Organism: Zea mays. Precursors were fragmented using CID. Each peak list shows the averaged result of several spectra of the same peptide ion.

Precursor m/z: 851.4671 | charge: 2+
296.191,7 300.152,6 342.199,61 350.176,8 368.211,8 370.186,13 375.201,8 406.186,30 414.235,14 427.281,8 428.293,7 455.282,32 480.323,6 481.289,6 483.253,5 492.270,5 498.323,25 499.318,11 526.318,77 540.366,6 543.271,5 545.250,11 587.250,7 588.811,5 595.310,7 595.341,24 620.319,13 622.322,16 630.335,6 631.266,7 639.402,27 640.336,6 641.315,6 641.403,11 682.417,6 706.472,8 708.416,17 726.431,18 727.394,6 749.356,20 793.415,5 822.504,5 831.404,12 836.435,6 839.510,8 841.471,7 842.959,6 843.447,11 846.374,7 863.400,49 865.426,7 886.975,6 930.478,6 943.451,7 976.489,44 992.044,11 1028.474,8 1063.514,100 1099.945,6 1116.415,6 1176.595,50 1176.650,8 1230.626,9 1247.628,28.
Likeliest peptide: LIDLAISINETLGDSK (confidence 0.99)
Chemical formula: C74H128N18O27; Monoisotopic mass: 1700.9196 Da; Share of listed intensity explained: 65%; Stretches of unproven order: L1-D3, T11-L12, G13-K16
Labelled peaks:
296.191,7[?] 300.152,6[int DLA] 342.199,61[b(3)] 350.176,8[?] 368.211,8[?] 370.186,13[?] 375.201,8[?] 406.186,30[y(4)] 414.235,14[?] 427.281,8[a(4)] 428.293,7[?] 455.282,32[b(4)] 480.323,6[?] 481.289,6[?] 483.253,5[?] 492.270,5[?] 498.323,25[a(5)] 499.318,11[a(5)+i] 526.318,77[b(5)] 540.366,6[?] 543.271,5[?] 545.250,11[?] 587.250,7[?] 588.811,5[y(11)²⁺] 595.310,7[?] 595.341,24[?] 620.319,13[y(6)] 622.322,16[?] 630.335,6[?] 631.266,7[?] 639.402,27[b(6)] 640.336,6[?] 641.315,6[?] 641.403,11[?] 682.417,6[?] 706.472,8[?] 708.416,17[b(7)-H2O] 726.431,18[b(7)] 727.394,6[?] 749.356,20[y(7)] 793.415,5[?] 822.504,5[?] 831.404,12[?] 836.435,6[?] 839.510,8[b(8)] 841.471,7[?] 842.959,6[?] 843.447,11[?] 846.374,7[y(8)-NH3] 863.400,49[y(8)] 865.426,7[?] 886.975,6[?] 930.478,6[?] 943.451,7[?] 976.489,44[y(9)] 992.044,11[?] 1028.474,8[?] 1063.514,100[y(10)] 1099.945,6[?] 1116.415,6[?] 1176.595,50[y(11)] 1176.650,8[?] 1230.626,9[?] 1247.628,28[y(12)].